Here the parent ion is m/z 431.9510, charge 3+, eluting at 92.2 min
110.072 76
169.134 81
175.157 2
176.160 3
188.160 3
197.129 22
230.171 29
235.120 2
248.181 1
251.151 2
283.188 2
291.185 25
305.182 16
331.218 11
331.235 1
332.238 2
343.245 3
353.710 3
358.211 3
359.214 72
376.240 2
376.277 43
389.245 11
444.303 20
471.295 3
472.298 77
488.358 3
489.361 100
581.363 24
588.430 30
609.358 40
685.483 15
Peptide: (+229.16)-ELHPVLK(+229.16)
Confidence in the match: confident
PTMs: a TMT 6/10/11-plex tag on the N-terminus and a TMT 6/10/11-plex tag on K7
Chemical formula: C55[13C]8H106N12[15N]2O14
Calculated monoisotopic mass: 1292.8222 Da
Error: +6.9 ppm
Matched intensity: 92%
Cleavages seen: 6 of 6
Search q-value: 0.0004
Source protein: Filaggrin-2 (FLG2, Q5D862)
Taxon: Homo sapiens
Observed mass: 1292.831 Da
Residues the ladder does not order: none
Peaks accounted for: y2+ = 489.361, int(PV-CO) = 169.134, b2+ = 472.298, imm. H = 110.072, b1+ = 359.214, y1+ = 376.277, b3+ = 609.358, y3+ = 588.430, cleaved tag = 230.171, a3+ = 581.363, int(PV) = 197.129, a2+ = 444.303, b3++ = 305.182, y4+ = 685.483, a1+ = 331.218, y4++ = 343.245, b4++ = 353.710, int(LH) = 251.151, int(HP) = 235.120

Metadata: The origin of the sample is Mus musculus. Experimental condition: material: pancreatic islets; extract: acyl-RAC palmitoylated protein enrichment. Enzyme: trypsin. For these measurements the instrument was Q Exactive HF.